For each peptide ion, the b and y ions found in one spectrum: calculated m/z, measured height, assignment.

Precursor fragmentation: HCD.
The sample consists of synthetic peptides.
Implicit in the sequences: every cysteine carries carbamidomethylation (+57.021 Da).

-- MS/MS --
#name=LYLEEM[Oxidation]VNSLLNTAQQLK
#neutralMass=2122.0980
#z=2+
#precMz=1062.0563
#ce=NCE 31
M/Z & Int. & label \\
147.113 & 17 & y1 \\
260.197 & 16 & y2 \\
277.155 & 76 & b2 \\
388.255 & 9 & y3 \\
390.239 & 16 & b3 \\
516.314 & 21 & y4 \\
519.281 & 15 & b4 \\
587.351 & 29 & y5 \\
648.324 & 17 & b5 \\
688.399 & 33 & y6 \\
795.359 & 20 & b6 \\
802.442 & 82 & y7 \\
915.526 & 74 & y8 \\
1028.610 & 32 & y9 \\
1115.642 & 54 & y10 \\
1229.685 & 100 & y11 \\
1328.753 & 53 & y12 \\
1475.789 & 27 & y13 \\
1604.831 & 19 & y14 \\
1733.874 & 10 & y15 \\

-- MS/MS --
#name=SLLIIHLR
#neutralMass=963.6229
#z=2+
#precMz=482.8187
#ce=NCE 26
M/Z & Int. & label \\
175.119 & 9 & y1 \\
201.123 & 73 & b2 \\
269.677 & 10 & y4²⁺ \\
288.203 & 11 & y2 \\
314.207 & 62 & b3 \\
326.219 & 19 & y5²⁺ \\
382.761 & 75 & y6²⁺ \\
425.262 & 40 & y3 \\
427.292 & 16 & b4 \\
439.303 & 10 & y7²⁺ \\
538.346 & 100 & y4 \\
540.376 & 1 & b5 \\
651.430 & 93 & y5 \\
677.434 & 3 & b6 \\
764.514 & 92 & y6 \\
790.519 & 1 & b7 \\
877.598 & 1 & y7 \\

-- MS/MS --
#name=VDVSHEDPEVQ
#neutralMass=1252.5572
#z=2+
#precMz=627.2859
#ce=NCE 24
M/Z & Int. & label \\
147.076 & 100 & y1 \\
215.103 & 3 & b2 \\
246.145 & 37 & y2 \\
314.171 & 1 & b3 \\
375.187 & 1 & y3 \\
391.669 & 1 & b7²⁺ \\
401.203 & 1 & b4 \\
440.196 & 1 & b8²⁺ \\
472.240 & 11 & y4 \\
504.717 & 16 & b9²⁺ \\
520.238 & 1 & y9²⁺ \\
538.262 & 3 & b5 \\
554.251 & 9 & b10²⁺ \\
587.267 & 1 & y5 \\
667.305 & 6 & b6 \\
782.332 & 31 & b7 \\
853.369 & 1 & y7 \\
879.384 & 2 & b8 \\
940.401 & 2 & y8 \\
1008.427 & 74 & b9 \\
1039.469 & 2 & y9 \\
1107.495 & 83 & b10 \\
1154.496 & 1 & y10 \\

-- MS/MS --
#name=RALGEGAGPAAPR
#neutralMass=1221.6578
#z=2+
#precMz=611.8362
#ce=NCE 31
M/Z & Int. & label \\
175.119 & 47 & y1 \\
228.146 & 4 & b2 \\
272.172 & 33 & y2 \\
341.230 & 4 & b3 \\
343.209 & 11 & y3 \\
356.690 & 7 & b8²⁺ \\
405.217 & 22 & b9²⁺ \\
413.214 & 5 & y9²⁺ \\
440.735 & 22 & b10²⁺ \\
476.254 & 5 & b11²⁺ \\
511.299 & 8 & y5 \\
527.294 & 55 & b5 \\
568.320 & 18 & y6 \\
584.315 & 8 & b6 \\
639.357 & 7 & y7 \\
655.352 & 12 & b7 \\
696.379 & 67 & y8 \\
712.374 & 31 & b8 \\
825.421 & 36 & y9 \\
880.464 & 31 & b10 \\
882.443 & 21 & y10 \\
951.501 & 100 & b11 \\
995.527 & 24 & y11 \\
1048.553 & 14 & b12 \\
1066.564 & 57 & y12 \\